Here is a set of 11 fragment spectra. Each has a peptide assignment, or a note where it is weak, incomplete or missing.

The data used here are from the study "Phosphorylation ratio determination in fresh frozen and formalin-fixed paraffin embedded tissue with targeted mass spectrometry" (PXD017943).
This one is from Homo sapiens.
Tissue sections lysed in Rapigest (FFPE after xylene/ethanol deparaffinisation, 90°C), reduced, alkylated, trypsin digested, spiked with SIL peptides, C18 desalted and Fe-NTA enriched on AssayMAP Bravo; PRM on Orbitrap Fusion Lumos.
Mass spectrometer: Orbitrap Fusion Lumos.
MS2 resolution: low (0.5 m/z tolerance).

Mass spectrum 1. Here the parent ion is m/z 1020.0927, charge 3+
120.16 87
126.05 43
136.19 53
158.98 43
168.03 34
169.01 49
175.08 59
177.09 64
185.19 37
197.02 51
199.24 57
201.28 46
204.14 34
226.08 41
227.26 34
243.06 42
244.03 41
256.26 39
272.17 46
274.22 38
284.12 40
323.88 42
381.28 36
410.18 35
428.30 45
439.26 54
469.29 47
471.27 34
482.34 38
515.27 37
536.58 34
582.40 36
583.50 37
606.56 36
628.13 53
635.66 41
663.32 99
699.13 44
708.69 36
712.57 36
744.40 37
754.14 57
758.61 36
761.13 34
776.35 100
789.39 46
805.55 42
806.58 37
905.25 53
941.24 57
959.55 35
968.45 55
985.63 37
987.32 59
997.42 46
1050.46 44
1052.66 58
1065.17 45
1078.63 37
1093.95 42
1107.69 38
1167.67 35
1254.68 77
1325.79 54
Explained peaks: 120.16 (imm. F), 158.98 (b2), 175.08 (y1), 469.29 (y3), 606.56 (y4), 663.32 (y5), 776.35 (y6), 905.25 (y7), 987.32 (parent-H3PO4³⁺), 1052.66 (y8), 1167.67 (y9), 1254.68 (y10), 1325.79 (y11)
Peptide: ASGDGESLDEDSEFT[Phospho]LASDFEIGHFFR
Probability: 0.65
Alternatives: ASGDGESLDEDS[Phospho]EFTLASDFEIGHFFR, probability 0.20; ASGDGES[Phospho]LDEDSEFTLASDFEIGHFFR, probability 0.10
Positional isomers that this scan does not fully resolve.
From protein: Nucleosome assembly protein 1-like 4 (NAP1L4, Q99733)
Location: 298-324
Organism: Homo sapiens
Observed mass: 3057.256 Da

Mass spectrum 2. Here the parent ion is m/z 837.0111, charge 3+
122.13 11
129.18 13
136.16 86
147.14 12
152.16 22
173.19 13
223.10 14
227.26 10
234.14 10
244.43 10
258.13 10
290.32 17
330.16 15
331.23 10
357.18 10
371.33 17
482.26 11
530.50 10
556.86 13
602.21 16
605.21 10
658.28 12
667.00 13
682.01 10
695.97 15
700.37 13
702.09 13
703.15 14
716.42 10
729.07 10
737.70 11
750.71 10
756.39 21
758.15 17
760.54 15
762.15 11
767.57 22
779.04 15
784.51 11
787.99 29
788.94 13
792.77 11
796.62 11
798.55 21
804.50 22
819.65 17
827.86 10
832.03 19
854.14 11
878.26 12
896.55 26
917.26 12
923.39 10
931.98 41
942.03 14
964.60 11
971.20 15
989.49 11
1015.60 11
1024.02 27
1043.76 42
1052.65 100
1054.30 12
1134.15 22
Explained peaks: 129.18 (y1-H2O), 136.16 (imm. Y), 147.14 (y1), 234.14 (y2), 371.33 (y3), 482.26 (y4-H2O), 556.86 (y9²⁺), 700.37 (y6), 703.15 (y11²⁺), 767.57 (y12²⁺), 804.50 (parent-H3PO4³⁺), 832.03 (y13²⁺), 878.26 (b9-H3PO4), 896.55 (y14²⁺ or b15-H2O²⁺), 931.98 (y15²⁺), 989.49 (y16²⁺), 1024.02 (y17-H3PO4²⁺), 1052.65 (y18-H3PO4²⁺), 1134.15 (y19-H3PO4²⁺)
Peptide: GSYGS[Phospho]DAEEEEYRQQLSEHSK
Probability: 0.90
Alternatives: GS[Phospho]YGSDAEEEEYRQQLSEHSK, probability 0.10
Positional isomers that this scan does not fully resolve.
Calculated monoisotopic mass: 2508.0078 Da
Bond coverage: 10 of 20
From protein: Tight junction protein 2 (TJP2, Q9UDY2)
Location: 1155-1175
Organism: Homo sapiens
Observed mass: 2508.011 Da
Residues the ladder does not order: G1-S5, A7-E8, E11-Y12, R13-Q15, L16-E18

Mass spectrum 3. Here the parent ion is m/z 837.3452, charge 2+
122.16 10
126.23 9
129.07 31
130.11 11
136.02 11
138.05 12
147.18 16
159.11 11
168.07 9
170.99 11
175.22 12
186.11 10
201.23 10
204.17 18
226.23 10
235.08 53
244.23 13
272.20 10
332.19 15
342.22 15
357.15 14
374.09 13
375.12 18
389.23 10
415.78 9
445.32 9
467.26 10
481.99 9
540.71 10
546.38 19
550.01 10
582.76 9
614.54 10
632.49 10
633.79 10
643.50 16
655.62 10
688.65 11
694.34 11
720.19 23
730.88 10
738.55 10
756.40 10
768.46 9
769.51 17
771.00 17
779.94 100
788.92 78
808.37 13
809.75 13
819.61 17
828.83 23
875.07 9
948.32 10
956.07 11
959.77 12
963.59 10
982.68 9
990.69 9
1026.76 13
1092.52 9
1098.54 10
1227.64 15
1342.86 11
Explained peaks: 129.07 (y1-H2O), 147.18 (y1), 186.11 (y2-H2O), 204.17 (y2), 235.08 (b2), 332.19 (b3-H2O), 374.09 (y4-H3PO4), 445.32 (y5-H3PO4), 546.38 (y6-H3PO4), 768.46 (b7), 808.37 (y8-H3PO4)
Peptide: HPDEAAFFDTAS[Phospho]TGK
Probability: 0.50
Alternatives: HPDEAAFFDTAST[Phospho]GK, probability 0.40; HPDEAAFFDT[Phospho]ASTGK, probability 0.05
Positional isomers that this scan does not fully resolve.
From protein: Fibrinogen alpha chain (FGA, P02671)
Location: 513-527
Organism: Homo sapiens
Observed mass: 1672.676 Da

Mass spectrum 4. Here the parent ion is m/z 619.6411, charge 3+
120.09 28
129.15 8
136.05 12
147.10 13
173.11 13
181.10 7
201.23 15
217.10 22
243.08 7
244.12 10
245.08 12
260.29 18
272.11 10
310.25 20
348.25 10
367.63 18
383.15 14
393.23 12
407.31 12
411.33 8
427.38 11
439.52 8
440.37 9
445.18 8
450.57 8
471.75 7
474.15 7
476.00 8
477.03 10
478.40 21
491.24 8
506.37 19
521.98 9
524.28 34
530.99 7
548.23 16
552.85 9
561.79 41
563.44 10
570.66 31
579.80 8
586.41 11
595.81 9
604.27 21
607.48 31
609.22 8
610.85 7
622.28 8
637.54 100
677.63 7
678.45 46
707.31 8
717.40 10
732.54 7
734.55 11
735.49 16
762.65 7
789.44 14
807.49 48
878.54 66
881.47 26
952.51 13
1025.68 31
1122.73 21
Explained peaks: 120.09 (imm. F), 129.15 (y1-H2O), 147.10 (y1), 181.10 (b2-H3PO4), 260.29 (y2), 310.25 (b3-H3PO4), 407.31 (y3), 411.33 (b4-H3PO4), 477.03 (b9-H3PO4²⁺), 478.40 (y4), 491.24 (b4-H2O), 524.28 (b5-H3PO4), 552.85 (y10-H2O²⁺), 561.79 (y10²⁺), 604.27 (b5-H2O), 607.48 (y5), 622.28 (b5), 637.54 (b6-H3PO4), 678.45 (y6), 734.55 (b7-H3PO4), 735.49 (b6), 807.49 (y7), 878.54 (y8), 952.51 (b9-H3PO4), 1025.68 (y9), 1122.73 (y10)
Peptide: T[Phospho]PETLLPFAEAEAFLK
Probability: 0.95
Alternatives: none close
Calculated monoisotopic mass: 1855.9009 Da
Bond coverage: 11 of 15
From protein: MAP7 domain-containing protein 1 (MAP7D1, Q3KQU3)
Location: 813-828
Organism: Homo sapiens
Observed mass: 1855.901 Da
Residues the ladder does not order: T1-L5

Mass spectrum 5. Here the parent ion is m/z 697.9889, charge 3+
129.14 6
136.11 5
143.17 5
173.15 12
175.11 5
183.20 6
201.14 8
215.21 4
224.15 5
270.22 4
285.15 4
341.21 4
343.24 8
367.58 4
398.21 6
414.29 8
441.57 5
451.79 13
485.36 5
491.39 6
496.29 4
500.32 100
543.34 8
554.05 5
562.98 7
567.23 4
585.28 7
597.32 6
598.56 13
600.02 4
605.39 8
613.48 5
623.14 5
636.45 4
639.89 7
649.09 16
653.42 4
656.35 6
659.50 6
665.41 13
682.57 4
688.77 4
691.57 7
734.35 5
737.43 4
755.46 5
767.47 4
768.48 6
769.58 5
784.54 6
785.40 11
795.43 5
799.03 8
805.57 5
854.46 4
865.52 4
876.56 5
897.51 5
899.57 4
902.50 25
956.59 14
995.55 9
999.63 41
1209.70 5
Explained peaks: 136.11 (imm. Y), 173.15 (a2), 175.11 (y1), 183.20 (b2-H2O), 201.14 (b2), 270.22 (b3-H3PO4), 398.21 (b4-H3PO4), 451.79 (y8²⁺), 485.36 (b5-H3PO4), 500.32 (y9²⁺), 597.32 (y5), 605.39 (y11²⁺), 613.48 (b6-H3PO4), 665.41 (parent-H3PO4³⁺), 691.57 (y13²⁺), 734.35 (y6), 755.46 (y14²⁺), 768.48 (b7), 785.40 (b8-H3PO4), 799.03 (y15²⁺ or b15²⁺), 805.57 (y7), 897.51 (y17-H3PO4²⁺), 902.50 (y8), 995.55 (b10-H3PO4), 999.63 (y9), 1209.70 (y11)
Peptide: SLS[Phospho]QSQGDPLPPAHTGTYR
Probability: 0.75
Alternatives: SLSQS[Phospho]QGDPLPPAHTGTYR, probability 0.15; S[Phospho]LSQSQGDPLPPAHTGTYR, probability 0.10
Positional isomers that this scan does not fully resolve.
From protein: Catenin delta-2 (CTNND2, Q9UQB3)
Location: 436-454
Organism: Homo sapiens
Observed mass: 2090.945 Da

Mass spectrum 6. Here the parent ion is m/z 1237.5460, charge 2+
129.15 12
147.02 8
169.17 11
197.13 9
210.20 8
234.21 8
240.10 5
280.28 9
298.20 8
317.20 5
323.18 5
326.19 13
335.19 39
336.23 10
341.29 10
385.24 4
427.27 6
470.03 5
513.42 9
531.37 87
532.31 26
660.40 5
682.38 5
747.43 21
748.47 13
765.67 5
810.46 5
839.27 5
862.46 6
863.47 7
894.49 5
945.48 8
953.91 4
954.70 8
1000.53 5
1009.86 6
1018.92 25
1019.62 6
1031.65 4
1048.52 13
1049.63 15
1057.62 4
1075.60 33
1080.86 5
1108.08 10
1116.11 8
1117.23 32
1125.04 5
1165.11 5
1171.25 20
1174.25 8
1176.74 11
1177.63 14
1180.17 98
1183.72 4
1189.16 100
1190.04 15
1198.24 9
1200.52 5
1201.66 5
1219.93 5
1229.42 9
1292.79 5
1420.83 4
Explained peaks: 129.15 (y1-H2O), 147.02 (y1), 234.21 (y2), 298.20 (a3), 317.20 (y3-H2O), 326.19 (b3), 335.19 (y3), 341.29 (b4-H3PO4), 513.42 (y5-H2O), 531.37 (y5), 532.31 (y5 13C), 660.40 (y6), 747.43 (y7), 862.46 (y8), 894.49 (y16-H2O²⁺), 953.91 (y17²⁺), 1048.52 (y10), 1176.74 (y11), 1183.72 (b10), 1200.52 (b11-H3PO4), 1229.42 (parent-NH3²⁺), 1420.83 (y13)
Peptide: GST[Phospho]IETEQKEDKGEDSEPVTSK
Probability: 0.50
Alternatives: GS[Phospho]TIETEQKEDKGEDSEPVTSK, probability 0.50
Positional isomers that this scan does not fully resolve.
From protein: Protein enabled homolog (ENAH, Q8N8S7)
Location: 462-483
Organism: Homo sapiens
Observed mass: 2473.077 Da

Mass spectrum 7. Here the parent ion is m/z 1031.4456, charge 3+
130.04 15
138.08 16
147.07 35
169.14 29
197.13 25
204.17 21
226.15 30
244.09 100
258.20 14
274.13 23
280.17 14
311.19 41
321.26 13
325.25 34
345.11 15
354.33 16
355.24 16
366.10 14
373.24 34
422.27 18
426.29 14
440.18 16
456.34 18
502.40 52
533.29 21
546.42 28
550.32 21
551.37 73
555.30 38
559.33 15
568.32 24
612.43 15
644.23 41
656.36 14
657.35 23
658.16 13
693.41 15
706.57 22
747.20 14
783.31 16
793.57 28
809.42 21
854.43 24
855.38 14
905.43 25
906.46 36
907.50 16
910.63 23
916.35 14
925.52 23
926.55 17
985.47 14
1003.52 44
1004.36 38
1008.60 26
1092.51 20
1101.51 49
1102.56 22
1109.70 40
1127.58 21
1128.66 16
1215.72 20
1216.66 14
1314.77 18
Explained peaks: 258.20 (y2-H2O), 321.26 (b4-H3PO4), 373.24 (y3), 502.40 (y9-H3PO4²⁺), 551.37 (y9²⁺), 559.33 (y10-H3PO4²⁺), 644.23 (b6), 657.35 (y12-H3PO4²⁺), 706.57 (y12²⁺), 809.42 (y7-H3PO4), 854.43 (b8), 855.38 (b8 13C), 906.46 (y8-H3PO4), 907.50 (y8-H3PO4 13C), 925.52 (b9), 926.55 (b9 13C), 1003.52 (y9-H3PO4), 1004.36 (y8), 1101.51 (y9), 1102.56 (y9 13C), 1127.58 (b11 or y21-H3PO4²⁺)
Peptide: HGGS[Phospho]PQPLATTPLSQEPVNPPS[Phospho]EAS[Phospho]PTR
Probability: 0.80
Alternatives: HGGS[Phospho]PQPLATTPLSQEPVNPPSEAS[Phospho]PT[Phospho]R, probability 0.15
Positional isomers that this scan does not fully resolve.
From protein: Serine/arginine repetitive matrix protein 2 (SRRM2, Q9UQ35)
Location: 374-401
Organism: Homo sapiens
Observed mass: 3091.315 Da

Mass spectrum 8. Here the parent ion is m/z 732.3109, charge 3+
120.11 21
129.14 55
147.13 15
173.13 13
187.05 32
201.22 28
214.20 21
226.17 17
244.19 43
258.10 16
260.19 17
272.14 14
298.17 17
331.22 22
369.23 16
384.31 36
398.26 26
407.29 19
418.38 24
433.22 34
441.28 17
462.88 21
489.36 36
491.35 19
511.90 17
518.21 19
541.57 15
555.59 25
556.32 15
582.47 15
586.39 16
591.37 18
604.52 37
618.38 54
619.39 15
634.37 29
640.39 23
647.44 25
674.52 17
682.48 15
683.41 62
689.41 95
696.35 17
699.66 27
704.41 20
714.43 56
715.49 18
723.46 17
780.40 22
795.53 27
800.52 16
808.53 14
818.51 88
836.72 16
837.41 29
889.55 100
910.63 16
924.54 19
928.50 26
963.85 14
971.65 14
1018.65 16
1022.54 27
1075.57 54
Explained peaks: 129.14 (y1-H2O), 147.13 (y1), 244.19 (y2), 331.22 (y3), 418.38 (y4), 489.36 (y5), 511.90 (b10-H3PO4²⁺), 556.32 (b6-H3PO4), 618.38 (y6), 619.39 (y6 13C), 640.39 (b13-H3PO4²⁺), 683.41 (a7), 689.41 (y7), 780.40 (b8-H3PO4 or b15-H2O²⁺), 818.51 (y8), 889.55 (y9), 1018.65 (y10), 1022.54 (b10-H3PO4), 1075.57 (y11)
Peptide: S[Phospho]SKASLGS[Phospho]LEGEAEAEASSPK
Probability: 0.35
Alternatives: SSKAS[Phospho]LGS[Phospho]LEGEAEAEASSPK, probability 0.20; SS[Phospho]KASLGS[Phospho]LEGEAEAEASSPK, probability 0.20; S[Phospho]S[Phospho]KASLGSLEGEAEAEASSPK, probability 0.10
Positional isomers that this scan does not fully resolve.
From protein: Neuroblast differentiation-associated protein AHNAK (AHNAK, Q09666)
Location: 5745-5765
Organism: Homo sapiens
Observed mass: 2193.911 Da

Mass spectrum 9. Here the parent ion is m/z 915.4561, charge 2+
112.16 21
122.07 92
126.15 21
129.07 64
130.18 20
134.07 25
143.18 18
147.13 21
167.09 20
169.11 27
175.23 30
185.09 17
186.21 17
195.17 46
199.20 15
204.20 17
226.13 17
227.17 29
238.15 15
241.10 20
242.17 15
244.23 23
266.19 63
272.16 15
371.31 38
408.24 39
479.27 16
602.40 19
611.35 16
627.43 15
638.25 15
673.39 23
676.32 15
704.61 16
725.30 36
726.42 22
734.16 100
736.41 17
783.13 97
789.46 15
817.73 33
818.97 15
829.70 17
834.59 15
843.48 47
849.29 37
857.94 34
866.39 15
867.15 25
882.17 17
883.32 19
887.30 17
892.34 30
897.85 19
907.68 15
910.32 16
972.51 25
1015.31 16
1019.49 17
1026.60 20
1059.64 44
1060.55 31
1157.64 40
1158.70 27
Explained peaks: 167.09 (a2), 175.23 (y1), 195.17 (b2), 238.15 (a3), 266.19 (b3), 371.31 (y3), 602.40 (b7), 673.39 (b8), 734.16 (y16-H3PO4²⁺), 783.13 (y16²⁺), 887.30 (y18²⁺), 1059.64 (y11-H3PO4), 1060.55 (y10), 1157.64 (y11), 1158.70 (y11 13C)
Peptide: GHAPPAAAPGPAPLSS[Phospho]PVR
Probability: 0.90
Alternatives: GHAPPAAAPGPAPLS[Phospho]SPVR, probability 0.10
Positional isomers that this scan does not fully resolve.
Calculated monoisotopic mass: 1828.8985 Da
Bond coverage: 8 of 18
From protein: Transmembrane protein 163 (TMEM163, Q8TC26)
Location: 23-41
Organism: Homo sapiens
Observed mass: 1828.898 Da
Residues the ladder does not order: P4-A7, G10-S16, P17-V18

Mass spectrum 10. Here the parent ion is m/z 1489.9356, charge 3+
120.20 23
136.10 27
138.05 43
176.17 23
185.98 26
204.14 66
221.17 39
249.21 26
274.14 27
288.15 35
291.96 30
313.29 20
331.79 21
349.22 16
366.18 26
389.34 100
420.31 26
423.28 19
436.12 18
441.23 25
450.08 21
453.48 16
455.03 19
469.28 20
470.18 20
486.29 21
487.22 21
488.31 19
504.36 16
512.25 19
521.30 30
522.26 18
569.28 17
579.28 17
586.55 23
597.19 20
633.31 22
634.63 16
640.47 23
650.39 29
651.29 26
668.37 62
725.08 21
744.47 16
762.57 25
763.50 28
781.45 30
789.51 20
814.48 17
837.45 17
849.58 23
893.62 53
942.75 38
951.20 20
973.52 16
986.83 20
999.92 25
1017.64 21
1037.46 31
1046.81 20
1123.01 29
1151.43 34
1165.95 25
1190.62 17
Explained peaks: no assignments
Peptide: no confident match
Observed mass: 4466.785 Da

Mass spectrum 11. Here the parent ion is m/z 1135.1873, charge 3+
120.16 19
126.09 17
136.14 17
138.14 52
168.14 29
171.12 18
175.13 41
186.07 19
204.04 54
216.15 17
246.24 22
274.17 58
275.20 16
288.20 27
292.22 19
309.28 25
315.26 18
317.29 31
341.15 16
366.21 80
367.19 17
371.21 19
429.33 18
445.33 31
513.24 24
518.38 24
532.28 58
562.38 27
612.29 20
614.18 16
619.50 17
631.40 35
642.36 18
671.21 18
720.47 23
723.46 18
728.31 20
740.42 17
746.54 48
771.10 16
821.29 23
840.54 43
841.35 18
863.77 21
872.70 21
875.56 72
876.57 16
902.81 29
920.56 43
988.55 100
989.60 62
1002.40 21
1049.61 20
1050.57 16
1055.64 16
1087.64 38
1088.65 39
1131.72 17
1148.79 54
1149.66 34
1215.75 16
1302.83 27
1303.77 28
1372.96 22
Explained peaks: 120.16 (imm. F), 175.13 (y1), 246.24 (y2), 309.28 (b3-H3PO4), 317.29 (y3), 366.21 (b4-H3PO4), 367.19 (b4-H3PO4 13C), 445.33 (y4), 532.28 (y5), 562.38 (b6-H3PO4), 631.40 (y6), 642.36 (b6-H2O), 720.47 (b8-H3PO4), 746.54 (y7), 875.56 (y8), 876.57 (y8 13C), 920.56 (b10-H3PO4), 988.55 (y9), 989.60 (y9 13C), 1049.61 (b11-H3PO4), 1050.57 (b11-H3PO4 13C), 1087.64 (y10), 1215.75 (y11), 1302.83 (y12), 1372.96 (y26²⁺)
Peptide: T[Phospho]PQGPVSATVEVSS[Phospho]PTGFAQSQVLEDVSQAAR
Probability: 0.50
Alternatives: T[Phospho]PQGPVSATVEVS[Phospho]SPTGFAQSQVLEDVSQAAR, probability 0.10; TPQGPVS[Phospho]ATVEVSS[Phospho]PTGFAQSQVLEDVSQAAR, probability 0.05; T[Phospho]PQGPVSATVEVSSPT[Phospho]GFAQSQVLEDVSQAAR, probability 0.05
Positional isomers that this scan does not fully resolve.
Observed mass: 3402.540 Da